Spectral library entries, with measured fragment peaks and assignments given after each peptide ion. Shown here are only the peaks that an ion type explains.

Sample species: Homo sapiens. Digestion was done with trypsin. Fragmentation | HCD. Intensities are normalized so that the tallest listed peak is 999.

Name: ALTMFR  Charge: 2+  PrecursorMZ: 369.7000
112.088 25 R-NH3 immonium
120.081 125 F immonium
157.134 963 a2
158.093 117 y1-NH3
175.119 356 y1
185.129 171 b2
205.101 108 internal TM-CO
215.086 49 internal TM-H2O
233.096 79 internal TM
268.166 21 b3-H2O
286.177 21 b3
305.161 314 y2-NH3
322.188 347 y2
325.178 34 y5-H2O++
436.202 37 y3-NH3
453.229 275 y3
536.265 52 y4-H2O
537.252 55 y4-NH3
554.277 999 y4
649.351 105 y5-H2O
667.360 38 y5
Confidence: fairly high